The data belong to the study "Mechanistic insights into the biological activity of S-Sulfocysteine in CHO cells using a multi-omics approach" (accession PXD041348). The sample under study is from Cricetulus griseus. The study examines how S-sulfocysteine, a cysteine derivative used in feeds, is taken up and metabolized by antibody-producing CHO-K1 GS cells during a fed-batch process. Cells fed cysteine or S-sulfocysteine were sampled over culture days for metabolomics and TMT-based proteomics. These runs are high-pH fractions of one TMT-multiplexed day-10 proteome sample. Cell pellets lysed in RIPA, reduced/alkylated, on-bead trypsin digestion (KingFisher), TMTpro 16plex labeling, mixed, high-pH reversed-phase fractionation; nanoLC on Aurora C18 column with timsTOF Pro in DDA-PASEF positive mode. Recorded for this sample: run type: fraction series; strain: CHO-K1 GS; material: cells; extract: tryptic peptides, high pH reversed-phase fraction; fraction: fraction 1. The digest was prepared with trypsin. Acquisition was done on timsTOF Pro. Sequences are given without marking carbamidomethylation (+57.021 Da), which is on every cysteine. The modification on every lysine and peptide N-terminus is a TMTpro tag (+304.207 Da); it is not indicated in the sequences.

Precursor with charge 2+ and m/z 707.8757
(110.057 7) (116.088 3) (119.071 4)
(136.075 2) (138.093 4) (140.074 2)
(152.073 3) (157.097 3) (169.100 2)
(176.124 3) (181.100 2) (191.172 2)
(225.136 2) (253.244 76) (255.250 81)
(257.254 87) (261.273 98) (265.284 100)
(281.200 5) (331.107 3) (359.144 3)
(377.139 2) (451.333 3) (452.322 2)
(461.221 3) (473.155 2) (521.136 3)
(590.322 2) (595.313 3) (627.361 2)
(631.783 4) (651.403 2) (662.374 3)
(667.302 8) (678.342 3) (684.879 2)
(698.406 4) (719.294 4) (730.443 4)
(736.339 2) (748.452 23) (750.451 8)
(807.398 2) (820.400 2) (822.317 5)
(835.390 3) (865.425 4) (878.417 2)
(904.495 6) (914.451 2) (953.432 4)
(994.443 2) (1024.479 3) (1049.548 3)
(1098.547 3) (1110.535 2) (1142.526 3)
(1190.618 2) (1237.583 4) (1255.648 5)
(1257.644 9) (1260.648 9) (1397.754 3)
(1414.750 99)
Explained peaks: 651.403 y(3), 667.302 b(3), 730.443 y(4)-18, 748.452 y(4), 807.398 a(5), 835.390 b(5), 1414.750 parent
Interpretation: SCDPAEK [high]
Modified residues: only the fixed ones | Theoretical neutral mass: 1413.7419 Da | Error: -3.6 ppm | Share of listed intensity explained: 19% | Backbone bonds with an ion: 3 of 6